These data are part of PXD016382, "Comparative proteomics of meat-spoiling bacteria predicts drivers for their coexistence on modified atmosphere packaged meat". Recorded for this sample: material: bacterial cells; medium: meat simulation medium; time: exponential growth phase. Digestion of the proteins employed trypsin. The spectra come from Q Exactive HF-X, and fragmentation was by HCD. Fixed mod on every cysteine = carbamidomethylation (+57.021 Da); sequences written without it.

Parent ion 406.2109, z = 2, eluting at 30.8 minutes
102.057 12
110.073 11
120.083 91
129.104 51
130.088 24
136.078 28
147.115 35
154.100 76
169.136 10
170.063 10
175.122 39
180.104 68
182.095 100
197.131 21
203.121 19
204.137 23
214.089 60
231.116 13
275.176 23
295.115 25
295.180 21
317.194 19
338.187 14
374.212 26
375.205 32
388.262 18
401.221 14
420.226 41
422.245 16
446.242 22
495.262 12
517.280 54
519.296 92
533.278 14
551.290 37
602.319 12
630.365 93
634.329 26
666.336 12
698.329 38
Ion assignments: 120.08 [imm(F)], 129.10 [y1-H2O], 698.33 [y6], 551.29 [y5], 147.12 [y1], 634.33 [y6-CH4SO], 374.21 [precursor-CH4SO++], 130.09 [y1-NH3], 204.14 [y2], 275.18 [y3], 197.13 [b2-CH4SO], 422.25 [y4], 533.28 [y5-H2O], 102.06 [imm(E)]
Hits:
* LM[Oxidation]EFAGK: 99%
Modifications: oxidation on M2
Formula: C36H58N8O11S
Calculated mass: 810.3946 Da
Error: +15.6 ppm
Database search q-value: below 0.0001
Observed mass: 810.407 Da
Residues whose order the peaks leave open: none